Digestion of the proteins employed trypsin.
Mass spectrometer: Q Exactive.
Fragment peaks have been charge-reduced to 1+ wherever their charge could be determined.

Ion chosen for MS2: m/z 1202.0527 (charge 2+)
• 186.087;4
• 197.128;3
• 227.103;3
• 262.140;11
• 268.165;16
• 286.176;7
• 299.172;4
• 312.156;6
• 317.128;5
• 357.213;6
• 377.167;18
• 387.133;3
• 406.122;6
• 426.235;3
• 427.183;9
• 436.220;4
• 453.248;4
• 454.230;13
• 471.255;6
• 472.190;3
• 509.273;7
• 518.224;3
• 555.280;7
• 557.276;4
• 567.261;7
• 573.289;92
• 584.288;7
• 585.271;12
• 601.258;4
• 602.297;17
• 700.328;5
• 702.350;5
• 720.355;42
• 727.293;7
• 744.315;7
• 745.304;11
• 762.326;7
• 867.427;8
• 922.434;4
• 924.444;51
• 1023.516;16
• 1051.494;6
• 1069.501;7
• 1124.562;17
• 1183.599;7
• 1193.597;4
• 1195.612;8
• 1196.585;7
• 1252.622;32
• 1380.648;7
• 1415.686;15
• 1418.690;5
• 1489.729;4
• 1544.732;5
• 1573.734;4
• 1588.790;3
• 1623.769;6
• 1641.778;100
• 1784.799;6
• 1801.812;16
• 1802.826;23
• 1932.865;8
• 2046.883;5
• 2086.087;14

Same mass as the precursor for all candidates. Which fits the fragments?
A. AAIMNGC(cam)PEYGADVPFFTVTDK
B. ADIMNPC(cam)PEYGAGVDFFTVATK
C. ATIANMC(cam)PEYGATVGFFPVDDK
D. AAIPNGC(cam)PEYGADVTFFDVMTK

C fits best.

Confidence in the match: near certain
Matched peaks: 1641.778 -> y15; 573.289 -> y5; 924.444 -> y8; 720.355 -> y6; 1252.622 -> y12; 1802.826 -> y16 isotope; 377.167 -> y3; 1124.562 -> y10; 602.297 -> b6; 268.165 -> b3-H2O; 1801.812 -> y16; 1023.516 -> y9; 1415.686 -> y13; 454.230 -> b5-NH3; 585.271 -> b6-NH3; 262.140 -> y2; 745.304 -> b7-NH3; 427.183 -> internal PVDD; 867.427 -> y7; 1932.865 -> y17; 1195.612 -> y11; 286.176 -> b3; 555.280 -> y5-H2O; 584.288 -> b6-H2O; 762.326 -> b7; 744.315 -> b7-H2O; 471.255 -> b5; 357.213 -> b4; 406.122 -> internal NMC(cam); 1623.769 -> y15-H2O; 312.156 -> internal PVD; 1784.799 -> y16-NH3; 317.128 -> internal ANM; 1544.732 -> y14; 2046.883 -> y18; 702.350 -> y6-H2O; 299.172 -> internal IAN; 453.248 -> b5-H2O; 186.087 -> internal AN; 518.224 -> internal PEYGA; 227.103 -> internal PE; 197.128 -> internal PV; 387.133 -> internal C(cam)PE